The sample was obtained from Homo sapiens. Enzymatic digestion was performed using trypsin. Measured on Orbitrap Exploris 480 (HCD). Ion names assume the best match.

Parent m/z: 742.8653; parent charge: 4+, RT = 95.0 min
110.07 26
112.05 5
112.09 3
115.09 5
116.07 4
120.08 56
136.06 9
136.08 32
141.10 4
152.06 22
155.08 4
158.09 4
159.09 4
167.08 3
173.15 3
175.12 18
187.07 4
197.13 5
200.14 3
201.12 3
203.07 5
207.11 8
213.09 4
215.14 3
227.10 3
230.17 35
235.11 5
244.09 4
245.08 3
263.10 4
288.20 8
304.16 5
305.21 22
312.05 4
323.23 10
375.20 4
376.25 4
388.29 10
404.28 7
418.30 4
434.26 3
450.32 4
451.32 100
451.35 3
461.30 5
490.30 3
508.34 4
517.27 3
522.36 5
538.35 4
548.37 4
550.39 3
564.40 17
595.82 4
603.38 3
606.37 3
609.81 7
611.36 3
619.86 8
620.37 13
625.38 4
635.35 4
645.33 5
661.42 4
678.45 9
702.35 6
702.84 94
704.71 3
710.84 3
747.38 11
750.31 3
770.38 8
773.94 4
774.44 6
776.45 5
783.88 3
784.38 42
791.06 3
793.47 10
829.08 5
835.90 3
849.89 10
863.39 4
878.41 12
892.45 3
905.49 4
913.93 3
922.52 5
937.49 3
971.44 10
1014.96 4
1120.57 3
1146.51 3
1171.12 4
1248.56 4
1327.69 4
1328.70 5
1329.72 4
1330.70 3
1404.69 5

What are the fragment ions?
451.32	y(1)
564.40	y(2)
678.45	y(3)
793.47	y(4)
434.26	b(1)
905.49	b(4)
517.27	b(5)++
609.81	b(7)++
645.33	b(8)++
1404.69	b(9)
702.84	b(9)++
784.38	b(10)++
849.89	b(11)++
878.41	b(12)++
913.93	b(13)++
971.44	b(14)++
1014.96	b(15)++
661.42	y(3)-NH3
187.07	internal AD
203.07	internal DS
207.11	internal SF-CO
235.11	internal SF
244.09	internal GAD
263.10	internal FD
112.09	immonium R-NH3
120.08	immonium F
136.08	immonium Y
159.09	immonium W
305.21	cleaved tag

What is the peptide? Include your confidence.
1. (+304.21)-ERWEQGQADYMGADSFDNIK(+304.21) | 99%

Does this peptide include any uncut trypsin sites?
1 missed, following R2.